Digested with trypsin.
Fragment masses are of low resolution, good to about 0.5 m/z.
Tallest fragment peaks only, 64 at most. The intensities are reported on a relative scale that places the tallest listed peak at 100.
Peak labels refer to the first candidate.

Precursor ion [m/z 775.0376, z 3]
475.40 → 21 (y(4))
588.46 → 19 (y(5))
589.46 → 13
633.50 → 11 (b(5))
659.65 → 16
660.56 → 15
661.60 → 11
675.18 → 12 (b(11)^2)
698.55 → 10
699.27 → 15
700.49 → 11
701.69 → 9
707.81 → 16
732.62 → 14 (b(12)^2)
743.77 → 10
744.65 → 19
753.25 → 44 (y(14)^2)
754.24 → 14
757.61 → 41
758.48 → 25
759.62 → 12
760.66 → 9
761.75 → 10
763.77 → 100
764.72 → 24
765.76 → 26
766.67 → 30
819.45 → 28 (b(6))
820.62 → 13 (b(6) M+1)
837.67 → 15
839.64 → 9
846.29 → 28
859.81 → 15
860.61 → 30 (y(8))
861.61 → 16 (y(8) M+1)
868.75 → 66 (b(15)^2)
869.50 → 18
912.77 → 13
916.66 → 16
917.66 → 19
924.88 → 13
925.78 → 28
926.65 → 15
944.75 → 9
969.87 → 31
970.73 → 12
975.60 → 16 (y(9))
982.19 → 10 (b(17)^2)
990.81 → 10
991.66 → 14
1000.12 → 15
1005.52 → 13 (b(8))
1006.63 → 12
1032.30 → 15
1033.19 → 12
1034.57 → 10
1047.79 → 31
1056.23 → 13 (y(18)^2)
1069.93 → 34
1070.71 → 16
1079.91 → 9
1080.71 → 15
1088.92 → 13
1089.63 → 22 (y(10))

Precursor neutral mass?
2322.091 Da = 3 × (m/z − 1.00728).

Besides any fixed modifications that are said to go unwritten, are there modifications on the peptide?
Yes, the peptide bears carbamidomethylation on C5.

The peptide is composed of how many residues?
A total of 20 residues.

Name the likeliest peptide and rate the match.
LVLFC[+57.0215]WGEDNNDSNAINTLK
Assignment confidence: 99%

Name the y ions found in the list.
y4, y5, y8, y9, y10, y14 and y18.

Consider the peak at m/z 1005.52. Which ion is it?
The peak at m/z 1005.52 is the ion b(8), which here means the first 8 residues (LVLFCWGE), charge 1+.

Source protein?
Putative glycerophosphodiester phosphodiesterase 5 (CGI_10014938, K1R2E2), residues 518 to 537; number of other genes with the same peptide: 3.